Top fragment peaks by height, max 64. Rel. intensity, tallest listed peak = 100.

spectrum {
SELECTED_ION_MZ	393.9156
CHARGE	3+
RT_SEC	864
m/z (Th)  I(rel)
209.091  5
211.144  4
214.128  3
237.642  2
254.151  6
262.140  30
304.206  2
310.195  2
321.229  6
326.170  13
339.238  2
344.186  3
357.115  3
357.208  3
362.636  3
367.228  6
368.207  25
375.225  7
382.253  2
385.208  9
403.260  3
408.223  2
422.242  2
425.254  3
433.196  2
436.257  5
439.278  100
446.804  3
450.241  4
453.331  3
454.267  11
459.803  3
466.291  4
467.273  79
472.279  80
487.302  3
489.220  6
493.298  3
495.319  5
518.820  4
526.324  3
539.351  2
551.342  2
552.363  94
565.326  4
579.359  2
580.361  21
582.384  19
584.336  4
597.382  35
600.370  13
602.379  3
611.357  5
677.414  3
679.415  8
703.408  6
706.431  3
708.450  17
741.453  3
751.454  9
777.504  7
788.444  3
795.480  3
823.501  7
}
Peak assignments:
ion	m/z
int. PI	211.144
b2	214.128
int. PGV	254.151
y2	262.140
int. PID	326.170
int. IKP	339.238
y3-H2O	357.208
b4	368.207
y3	375.225
b8++	403.260
a5	439.278
b5-NH3	450.241
y4-H2O	454.267
b9++	459.803
b5	467.273
y4	472.279
a6	552.363
b6	580.361
y5	600.370
b7	708.450
Plausible peptides:
1. GRPGVIKPIDK - 99%
Mass error: +9.7 ppm
Intensity explained: 70%
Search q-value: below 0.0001
Measured neutral mass: 1178.725 Da

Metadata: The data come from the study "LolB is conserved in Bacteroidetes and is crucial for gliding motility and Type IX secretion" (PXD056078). The sample was obtained from Flavobacterium johnsoniae. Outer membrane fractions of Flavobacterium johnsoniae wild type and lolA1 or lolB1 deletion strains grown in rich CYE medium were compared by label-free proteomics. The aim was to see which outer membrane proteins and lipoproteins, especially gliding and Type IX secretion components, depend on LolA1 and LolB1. Cleavage enzyme: trypsin. Measured on timsTOF Pro.